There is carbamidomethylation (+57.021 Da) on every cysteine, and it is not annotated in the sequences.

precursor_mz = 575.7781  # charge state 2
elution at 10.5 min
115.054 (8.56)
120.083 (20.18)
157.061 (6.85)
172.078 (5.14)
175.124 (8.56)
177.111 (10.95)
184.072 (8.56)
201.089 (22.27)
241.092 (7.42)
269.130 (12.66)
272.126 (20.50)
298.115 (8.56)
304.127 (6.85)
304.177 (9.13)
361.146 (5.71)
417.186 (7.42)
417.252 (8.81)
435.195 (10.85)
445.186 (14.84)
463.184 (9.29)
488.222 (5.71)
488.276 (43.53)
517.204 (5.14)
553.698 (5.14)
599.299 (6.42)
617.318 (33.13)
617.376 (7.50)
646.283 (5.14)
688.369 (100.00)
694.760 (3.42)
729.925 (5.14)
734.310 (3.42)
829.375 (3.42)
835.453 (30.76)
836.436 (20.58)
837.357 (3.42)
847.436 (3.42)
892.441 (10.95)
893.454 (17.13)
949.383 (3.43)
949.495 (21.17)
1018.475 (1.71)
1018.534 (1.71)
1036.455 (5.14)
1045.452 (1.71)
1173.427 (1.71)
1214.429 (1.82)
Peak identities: Imm-F 120.08, b3-H2O 184.07, b4-H2O 241.09, b5-H2O 298.12, y3 417.25, a6 435.20, b6-H2O 445.19, b6 463.18, y4 488.28, y5 617.32, y6 688.37, b9 734.31, b10-H2O 829.38, y8 892.44, y10-H2O 1018.48
Likeliest peptide: GGSGGFAEALER
ID confidence: 90%
Also possible: -
Modified residues: none
Chemical formula: C48H75N15O18
Monoisotopic mass: 1149.5415 Da
Error: +0.2 ppm
Bond coverage: 5 of 11
Precursor neutral mass: 1149.542 Da
Residues whose order the peaks leave open: G1-G4, G5-F6, L10-R12

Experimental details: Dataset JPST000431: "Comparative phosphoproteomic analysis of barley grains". The study asks how abscisic acid signalling through protein phosphorylation changes during after-ripening, when barley seed dormancy is lost. Phosphoproteomes of embryos from barley grains were compared. Sample conditions: organism: Hordeum vulgare; material: seed embryo; extract: phosphopeptide enrichment (HAMMOC). Protein cleavage by trypsin. The instrument in this experiment was TripleTOF 5600.